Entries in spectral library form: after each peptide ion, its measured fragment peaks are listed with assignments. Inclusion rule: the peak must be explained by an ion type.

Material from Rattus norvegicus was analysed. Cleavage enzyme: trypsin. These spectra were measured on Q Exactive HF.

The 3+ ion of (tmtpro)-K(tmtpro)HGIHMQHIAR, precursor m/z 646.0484
• 110.0712 — 21 immonium H
• 175.1189 — 19 y1
• 246.1561 — 5 y2
• 305.2143 — 6 tag ion
• 496.2993 — 7 y4
• 624.3588 — 8 y5
• 737.5158 — 6 b1
• 755.3982 — 12 y6
• 874.5752 — 5 b2
• 892.4570 — 24 y7
• 931.5955 — 8 b3
• 1005.5402 — 6 y8
• 1016.6861 — 4 a4
• 1044.6809 — 6 b4
• 1062.5627 — 21 y9
• 1181.7400 — 6 b5
• 1182.5955 — 3 y10-NH3
• 1199.6211 — 33 y10
• 1312.7784 — 3 b6
• 1440.8392 — 12 b7
• 1549.9017 — 8 a8
• 1577.8992 — 11 b8
• 1936.1292 — 100 p
Confidence: very high

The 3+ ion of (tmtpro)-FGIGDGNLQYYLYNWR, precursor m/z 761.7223
• 120.0807 — 5 immonium F
• 136.0756 — 56 immonium Y
• 172.0715 — 6 internal GN
• 173.0555 — 7 internal GD
• 175.1188 — 18 y1
• 242.1498 — 7 internal LQ
• 249.1596 — 8 internal YL-CO
• 277.1545 — 7 internal YL
• 299.1386 — 8 internal YY-CO
• 305.2144 — 8 tag ion
• 327.1322 — 5 internal YY
• 344.1201 — 5 internal GDGN
• 344.1714 — 8 y2-NH3
• 361.1981 — 9 y2
• 452.2826 — 19 b1
• 458.2143 — 8 y3-NH3
• 475.2409 — 16 y3
• 509.3040 — 48 b2
• 594.3931 — 16 a3
• 622.3882 — 66 b3
• 638.3044 — 48 y4
• 679.4097 — 28 b4
• 751.3883 — 52 y5
• 794.4363 — 38 b5
• 851.4576 — 31 b6
• 914.4512 — 87 y6
• 937.5062 — 12 a7
• 947.4910 — 11 b7-H2O
• 965.5004 — 96 b7
• 1050.5913 — 6 a8
• 1060.5752 — 9 b8-H2O
• 1077.5145 — 100 y7
• 1078.5864 — 46 b8
• 1188.5466 — 17 y8-NH3
• 1189.6174 — 6 b9-NH3
• 1205.5725 — 45 y8
• 1318.6572 — 6 y9
• 1369.7070 — 8 b10
Confidence: very high

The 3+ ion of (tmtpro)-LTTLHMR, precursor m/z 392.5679
• 110.0712 — 77 immonium H
• 112.0869 — 3 immonium R-NH3
• 158.0923 — 7 y1-NH3
• 175.1188 — 49 y1
• 222.1127 — 45 y3(2+)
• 223.1552 — 3 internal LH-CO
• 241.1117 — 3 internal HM-CO
• 251.1502 — 11 internal LH
• 269.1066 — 14 internal HM
• 289.1328 — 11 y2-NH3
• 305.2143 — 49 tag ion
• 306.1593 — 50 y2
• 352.1977 — 5 internal TLH
• 390.3035 — 25 a1
• 418.2983 — 70 b1
• 426.1916 — 21 y3-NH3
• 443.2180 — 100 y3
• 491.3508 — 4 a2
• 501.3353 — 42 b2-H2O
• 519.3458 — 42 b2
• 539.2754 — 5 y4-NH3
• 556.3021 — 55 y4
• 592.3987 — 8 a3
• 602.3830 — 26 b3-H2O
• 620.3936 — 31 b3
• 639.3387 — 4 y5-H2O
• 640.3223 — 3 y5-NH3
• 657.3499 — 36 y5
• 705.4832 — 3 a4
• 715.4669 — 3 b4-H2O
• 733.4776 — 5 b4
• 740.3865 — 3 y6-H2O
• 741.3706 — 3 y6-NH3
• 758.3973 — 36 y6
Confidence: very high

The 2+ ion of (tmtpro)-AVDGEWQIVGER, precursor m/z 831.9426
• 112.0869 — 2 immonium R-NH3
• 158.0926 — 2 y1-NH3
• 159.0917 — 10 immonium W
• 175.1190 — 14 y1
• 305.2146 — 11 tag ion
• 344.1572 — 2 y3-NH3
• 348.2569 — 5 a1
• 361.1834 — 2 y3
• 376.2516 — 9 b1
• 443.2238 — 2 y4-NH3
• 460.2513 — 3 y4
• 475.3199 — 3 b2
• 590.3475 — 7 b3
• 701.3932 — 2 y6
• 776.4111 — 13 b5
• 822.9402 — 2 p-H2O(2+)
• 887.4737 — 10 y7
• 962.4905 — 5 b6
• 1073.5385 — 48 y9
• 1090.5491 — 7 b7
• 1188.5653 — 7 y10
• 1203.6356 — 2 b8
• 1287.6346 — 9 y11
• 1302.7122 — 2 b9
• 1662.8781 — 100 p
Confidence: very high

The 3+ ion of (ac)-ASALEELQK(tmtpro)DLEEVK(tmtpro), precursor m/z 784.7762
• 183.0764 — 20 b2-H2O
• 201.0870 — 16 b2
• 215.1390 — 5 internal LE-CO
• 243.1340 — 17 internal LE
• 254.1137 — 78 b3-H2O
• 259.0928 — 12 internal EE
• 272.1243 — 100 b3
• 305.2146 — 25 tag ion
• 372.1766 — 17 internal LEE
• 385.2085 — 73 b4
• 401.2031 — 7 internal SALE
• 451.3201 — 87 y1
• 514.2511 — 44 b5
• 548.3369 — 22 internal K(tmtpro)D
• 550.3887 — 49 y2
• 561.3690 — 13 internal QK(tmtpro)
• 643.2934 — 26 b6
• 661.4213 — 14 y3-H2O
• 674.4520 — 8 internal LQK(tmtpro)
• 676.3956 — 34 internal QK(tmtpro)D
• 679.4315 — 57 y3
• 756.3779 — 5 b7
• 789.4794 — 21 internal LQK(tmtpro)D
• 790.4658 — 30 y4-H2O
• 803.4963 — 8 internal ELQK(tmtpro)
• 808.4741 — 62 y4
• 921.5580 — 20 y5
• 1018.5721 — 8 y6-H2O
• 1036.5851 — 30 y6
• 1316.7356 — 16 b9
• 1431.7666 — 10 b10
• 1468.8879 — 33 y7
• 1596.9462 — 26 y8
• 1710.0305 — 19 y9
• 1839.0743 — 15 y10
• 1950.0959 — 8 y11-H2O
• 1968.1157 — 18 y11
• 2081.1987 — 6 y12
Confidence: very high